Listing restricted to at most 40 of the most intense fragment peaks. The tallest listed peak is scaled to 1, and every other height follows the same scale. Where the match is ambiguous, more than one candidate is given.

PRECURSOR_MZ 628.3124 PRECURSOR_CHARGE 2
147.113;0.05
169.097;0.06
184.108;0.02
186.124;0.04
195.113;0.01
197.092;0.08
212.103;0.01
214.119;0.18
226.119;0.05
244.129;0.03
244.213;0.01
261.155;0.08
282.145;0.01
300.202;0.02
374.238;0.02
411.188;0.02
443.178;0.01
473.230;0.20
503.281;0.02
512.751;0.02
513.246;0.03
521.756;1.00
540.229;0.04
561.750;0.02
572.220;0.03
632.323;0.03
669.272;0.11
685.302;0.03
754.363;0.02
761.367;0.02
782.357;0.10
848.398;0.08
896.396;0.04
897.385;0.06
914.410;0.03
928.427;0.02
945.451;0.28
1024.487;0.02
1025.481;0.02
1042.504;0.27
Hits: {"VNPPSEEEINK": "high"}
Chemical formula: C53H86N14O21
Calculated mass: 1254.6092 Da
Precursor mass error: +0.8 ppm
Intensity explained: 87%
Residues whose order the peaks leave open: V1-N2
Peak annotations:
y9++: 521.756
y8: 945.451
y9: 1042.504
y8++: 473.230
b2: 214.119
internal PPSEEE: 669.272
b2-NH3: 197.092
y7: 848.398
y2: 261.155
y1: 147.113
a2: 186.124
internal PPSEE: 540.229
y5: 632.323
y9-NH3++: 513.246
internal PSEEE: 572.220
internal PSEEEI: 685.302
y2-NH3: 244.129
y9-NH3: 1025.481
y3: 374.238
y4: 503.281
y9-H2O++: 512.751
internal PPSE: 411.188
y6: 761.367
internal NP-CO: 184.108
y8-NH3: 928.427
y9-H2O: 1024.487
internal NP: 212.103
internal PP: 195.113
internal PPS: 282.145
internal PSEE: 443.178

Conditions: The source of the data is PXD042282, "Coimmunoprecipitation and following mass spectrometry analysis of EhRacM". The biological source of the sample is Entamoeba histolytica HM-1:IMSS. Experimental condition: strain: HM-1:IMSS; material: trophozoites; genotype: empty vector (pEhEx-HA mock); treatment: DSP crosslinking; medium: BIS medium; extract: anti-HA co-immunoprecipitation eluate. The proteins had been digested by trypsin. Acquisition was done on Orbitrap Fusion Lumos.